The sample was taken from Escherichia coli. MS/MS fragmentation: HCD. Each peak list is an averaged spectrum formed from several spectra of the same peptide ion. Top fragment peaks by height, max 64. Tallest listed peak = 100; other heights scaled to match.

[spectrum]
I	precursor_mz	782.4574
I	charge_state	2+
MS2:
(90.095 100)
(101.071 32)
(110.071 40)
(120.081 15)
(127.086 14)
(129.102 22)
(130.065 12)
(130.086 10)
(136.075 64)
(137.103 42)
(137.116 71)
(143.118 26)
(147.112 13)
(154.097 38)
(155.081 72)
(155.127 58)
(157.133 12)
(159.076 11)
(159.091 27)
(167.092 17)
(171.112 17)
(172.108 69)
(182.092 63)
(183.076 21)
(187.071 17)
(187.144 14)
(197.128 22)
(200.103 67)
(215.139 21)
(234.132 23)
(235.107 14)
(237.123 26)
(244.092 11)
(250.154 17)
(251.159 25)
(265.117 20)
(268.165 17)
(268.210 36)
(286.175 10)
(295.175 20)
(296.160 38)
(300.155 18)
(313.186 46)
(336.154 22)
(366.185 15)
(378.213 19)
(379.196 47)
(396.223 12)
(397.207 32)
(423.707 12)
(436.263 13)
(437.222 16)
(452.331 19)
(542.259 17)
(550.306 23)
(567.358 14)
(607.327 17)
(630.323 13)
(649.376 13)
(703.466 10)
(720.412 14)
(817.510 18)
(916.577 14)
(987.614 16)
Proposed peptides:
- QALTYAVNK(+8)DAIIK(+8): 0.99
Intensity explained: 50%
Bond coverage: 10 of 13
From protein: Dipeptide-binding protein (dppA, P23847)
Residues: 311-324
Assignments: 137.12 y1-H2O+ | 172.11 a2+ | 200.10 b2+ | 136.08 imm. Y | 182.09 b2-H2O+ | 155.13 y1+ | 313.19 b3+ | 296.16 b3-NH3+ | 268.21 y2+ | 101.07 a1+ | 397.21 b4-NH3+ | 336.15 internal TYA | 183.08 b2-NH3+ | 295.18 b3-H2O+ | 452.33 y4+ | 817.51 y7+ | 300.16 internal DAI | 268.17 internal ALT-H2O | 987.61 y9+ | 437.22 internal NK(+8)DA | 366.19 internal NK(+8)D | 567.36 y5+ | 916.58 y8+ | 630.32 b6-H2O+ | 436.26 internal K(+8)DAI | 396.22 b4-H2O+ | 703.47 y6+ | 286.18 internal ALT